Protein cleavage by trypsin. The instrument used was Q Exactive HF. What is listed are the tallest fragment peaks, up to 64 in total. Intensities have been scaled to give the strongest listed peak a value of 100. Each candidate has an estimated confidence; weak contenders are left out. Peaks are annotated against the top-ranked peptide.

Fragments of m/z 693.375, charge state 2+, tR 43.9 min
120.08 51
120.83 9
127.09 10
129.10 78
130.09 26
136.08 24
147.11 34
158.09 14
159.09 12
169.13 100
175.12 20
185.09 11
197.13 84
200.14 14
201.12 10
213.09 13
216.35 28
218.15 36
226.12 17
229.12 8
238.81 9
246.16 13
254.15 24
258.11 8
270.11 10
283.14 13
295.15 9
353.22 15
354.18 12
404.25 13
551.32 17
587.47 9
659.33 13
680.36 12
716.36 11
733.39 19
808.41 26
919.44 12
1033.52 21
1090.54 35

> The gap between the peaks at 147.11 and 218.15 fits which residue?
The gap equals 71.04 and corresponds to alanine (A), which has a residue mass of 71.04.

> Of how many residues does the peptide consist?
The peptide has 14 residues.

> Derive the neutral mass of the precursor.
1384.735 Da; that is (m/z − 1.00728) times 2.

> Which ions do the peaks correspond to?
imm(F) = 120.08 | y1-H2O = 129.10 | y1-NH3 = 130.09 | y1 = 147.11 | a2 = 169.13 | b2 = 197.13 | y2-H2O = 200.14 | y2-NH3 = 201.12 | y2 = 218.15 | internal-PQ = 226.12 | internal-PVG = 254.15 | internal-GAE = 258.11 | internal-GPQ = 283.14 | b4 = 353.22 | internal-PQGA = 354.18 | y4 = 404.25 | y5 = 551.32 | y6 = 680.36 | y7-H2O = 733.39 | y8 = 808.41 | y9-NH3 = 919.44 | y10 = 1033.52 | y11 = 1090.54

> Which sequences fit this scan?
VPVGPQGAEFSVAK 99%